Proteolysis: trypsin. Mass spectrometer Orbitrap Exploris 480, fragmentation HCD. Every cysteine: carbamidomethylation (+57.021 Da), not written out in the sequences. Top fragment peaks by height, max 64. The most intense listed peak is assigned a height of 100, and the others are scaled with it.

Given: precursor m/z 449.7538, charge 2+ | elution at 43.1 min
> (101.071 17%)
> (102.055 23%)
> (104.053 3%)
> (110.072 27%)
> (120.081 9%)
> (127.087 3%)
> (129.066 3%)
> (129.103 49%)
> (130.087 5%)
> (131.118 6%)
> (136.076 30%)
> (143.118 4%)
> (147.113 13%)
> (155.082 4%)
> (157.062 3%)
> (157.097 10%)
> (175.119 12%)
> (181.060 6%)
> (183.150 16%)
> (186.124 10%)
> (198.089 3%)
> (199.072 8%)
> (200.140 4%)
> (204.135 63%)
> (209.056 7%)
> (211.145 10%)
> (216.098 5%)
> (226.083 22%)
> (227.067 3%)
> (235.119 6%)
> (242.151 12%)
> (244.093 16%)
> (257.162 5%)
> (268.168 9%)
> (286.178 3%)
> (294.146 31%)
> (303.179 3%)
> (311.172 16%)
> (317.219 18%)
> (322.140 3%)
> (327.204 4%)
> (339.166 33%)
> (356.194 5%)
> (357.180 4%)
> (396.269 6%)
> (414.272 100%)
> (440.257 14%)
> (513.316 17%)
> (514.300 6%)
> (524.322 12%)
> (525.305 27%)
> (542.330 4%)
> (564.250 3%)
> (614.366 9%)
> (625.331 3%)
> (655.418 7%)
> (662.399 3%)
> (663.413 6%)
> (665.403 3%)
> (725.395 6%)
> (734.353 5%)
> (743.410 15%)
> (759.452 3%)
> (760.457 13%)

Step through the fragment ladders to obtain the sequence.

The neutral mass calculated from the precursor m/z 449.7538 and charge 2+ is 897.493 Da.

y ladder from the C-terminus, baseline water + proton = 19.018:
y1 147.113: +128.095 = K
y2 204.135: +57.022 = G
y3 317.219: +113.084 = L/I
y4 414.272: +97.053 = P
y5 542.330: +128.058 = Q
y6 655.418: +113.088 = L/I
Whole peptide (MH+) minus the last y ion: 243.08 = a gap that may be D + Q, or E + N, or G + W (this step gives no order)

b ladder, starting at 1.007 for a proton, read from the N-terminus:
b2 244.093: +243.086 = a gap that may be D + Q, or E + N, or G + W (this step gives no order)
b3 357.180: +113.087 = L/I

The steps fix {243.086}LQPLGK, where a mass stands for residues that they leave open. Mass does not tell L from I, so L stands for either.

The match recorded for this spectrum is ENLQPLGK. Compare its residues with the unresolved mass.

The gap of 243.086 is EN, calculated 243.086.
Total: 897.492 Da calculated, 897.493 Da from the precursor.

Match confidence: 0.99
Matched peaks: {"101.071": "Imm-Q", "102.055": "a1", "129.103": "y1-H2O", "130.087": "y1-NH3", "147.113": "y1", "183.150": "int. PL-CO", "186.124": "y2-H2O", "204.135": "y2", "211.145": "int. PL", "216.098": "a2", "226.083": "b2-H2O", "227.067": "b2-NH3", "242.151": "int. LQ", "244.093": "b2", "268.168": "int. PLG", "317.219": "y3", "339.166": "b3-H2O", "356.194": "int. NLQ", "357.180": "b3", "414.272": "y4", "525.305": "y5-NH3", "542.330": "y5", "655.418": "y6"}